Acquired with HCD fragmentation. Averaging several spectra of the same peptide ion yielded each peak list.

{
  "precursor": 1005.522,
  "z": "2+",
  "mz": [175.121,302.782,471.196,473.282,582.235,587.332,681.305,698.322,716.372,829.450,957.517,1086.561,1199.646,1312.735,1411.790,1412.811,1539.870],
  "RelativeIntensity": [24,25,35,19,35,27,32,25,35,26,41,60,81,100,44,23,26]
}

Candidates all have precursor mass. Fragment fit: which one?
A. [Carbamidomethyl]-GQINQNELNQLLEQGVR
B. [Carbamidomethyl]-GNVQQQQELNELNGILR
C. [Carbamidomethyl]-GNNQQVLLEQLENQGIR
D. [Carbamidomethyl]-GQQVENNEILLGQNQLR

[Carbamidomethyl]-GNNQQVLLEQLENQGIR, candidate C. b and y ions matched in the spectrum: 1 for A, 1 for B, 13 for C and 2 for D.

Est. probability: 99%
What each peak is: 1312.735 -> y11; 1199.646 -> y10; 1086.561 -> y9; 1411.790 -> y12; 957.517 -> y8; 582.235 -> b5-NH3; 716.372 -> y6; 471.196 -> b4; 681.305 -> b6-NH3; 587.332 -> y5; 1539.870 -> y13; 829.450 -> y7; 698.322 -> b6; 175.121 -> y1; 1412.811 -> y12 isotope; 473.282 -> y4